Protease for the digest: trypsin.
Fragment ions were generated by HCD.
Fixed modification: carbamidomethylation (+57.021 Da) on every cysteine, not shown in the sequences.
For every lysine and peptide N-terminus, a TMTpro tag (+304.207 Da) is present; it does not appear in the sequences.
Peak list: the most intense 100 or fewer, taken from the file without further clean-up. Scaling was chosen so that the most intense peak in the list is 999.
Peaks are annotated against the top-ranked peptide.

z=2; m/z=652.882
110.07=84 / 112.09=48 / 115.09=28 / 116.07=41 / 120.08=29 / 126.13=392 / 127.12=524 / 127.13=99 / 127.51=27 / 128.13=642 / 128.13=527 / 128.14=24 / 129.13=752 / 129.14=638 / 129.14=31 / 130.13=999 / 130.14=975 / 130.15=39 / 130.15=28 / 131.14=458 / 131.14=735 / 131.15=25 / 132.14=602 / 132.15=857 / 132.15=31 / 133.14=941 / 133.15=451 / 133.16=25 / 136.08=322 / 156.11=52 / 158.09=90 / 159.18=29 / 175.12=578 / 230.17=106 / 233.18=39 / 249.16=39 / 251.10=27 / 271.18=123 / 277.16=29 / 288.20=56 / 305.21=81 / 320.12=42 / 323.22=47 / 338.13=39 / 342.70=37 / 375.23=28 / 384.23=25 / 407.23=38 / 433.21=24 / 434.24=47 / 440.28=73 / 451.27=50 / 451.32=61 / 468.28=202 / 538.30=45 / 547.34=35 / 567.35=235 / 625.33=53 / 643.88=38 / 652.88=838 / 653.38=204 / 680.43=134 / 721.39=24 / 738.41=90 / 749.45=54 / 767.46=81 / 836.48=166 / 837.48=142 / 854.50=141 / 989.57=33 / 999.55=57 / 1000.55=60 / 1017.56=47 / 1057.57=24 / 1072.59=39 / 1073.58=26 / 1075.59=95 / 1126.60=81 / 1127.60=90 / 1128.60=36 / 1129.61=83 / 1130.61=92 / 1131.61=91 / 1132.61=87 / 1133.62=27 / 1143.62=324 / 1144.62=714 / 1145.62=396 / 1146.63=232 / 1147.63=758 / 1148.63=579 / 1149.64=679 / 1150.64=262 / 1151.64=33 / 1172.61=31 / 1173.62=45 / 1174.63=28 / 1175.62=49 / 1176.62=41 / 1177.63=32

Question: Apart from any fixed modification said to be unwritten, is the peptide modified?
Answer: No, none to report.

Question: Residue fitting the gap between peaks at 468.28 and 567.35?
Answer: The residue mass of valine (V) is 99.07, which matches the gap of 99.07.

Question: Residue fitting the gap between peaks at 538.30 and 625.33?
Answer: The interval measures 87.03 and matches serine (S), residue mass 87.03.

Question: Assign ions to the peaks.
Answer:
y1 +R 175.12
y2 +L 288.20
y3 +Y 451.27
y4 +S 538.30
y5 +S 625.33
y6 +L 738.41
b1 +Y 468.28
b2 +V 567.35
b3 +L 680.43
b4 +S 767.46
b5 +S 854.50
b6 +Y 1017.56
y1-NH3 158.09
y2-NH3 271.18
y3-NH3 434.24
y6-NH3 721.39
b4-H2O 749.45
b5-H2O 836.48
b6-H2O 999.55
a1 440.28
a6 989.57
prec-H2O++ 643.88
prec++ 652.88
internal SSY-H2O 320.12
internal SSY 338.13
imm(R-NH3) 112.09
imm(Y) 136.08
tag ion 305.21
reporter 126.13
reporter 127.12
reporter 127.13
reporter 128.13
reporter 128.13
reporter 128.14
reporter 129.13
reporter 129.14
reporter 129.14
reporter 130.13
reporter 130.14
reporter 130.15
reporter 130.15
reporter 131.14
reporter 131.14
reporter 131.15
reporter 132.14
reporter 132.15
reporter 132.15
reporter 133.14
reporter 133.15
reporter 133.16
prec++ 13C 653.38
b5-H2O 13C 837.48
b6-H2O 13C 1000.55

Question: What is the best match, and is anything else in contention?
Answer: YVLSSYLR
Conf.: secure

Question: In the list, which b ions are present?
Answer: b1, b2, b3, b4, b5 and b6.

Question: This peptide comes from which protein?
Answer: DNA replication complex GINS protein SLD5 (GINS4, Q9BRT9, Homo sapiens), residues 87 to 94.

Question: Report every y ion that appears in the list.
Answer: y1, y2, y3, y4, y5 and y6.

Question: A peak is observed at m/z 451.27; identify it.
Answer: m/z: 451.27 | Ion: y3 | Description: the last 3 residues (YLR), charge 1+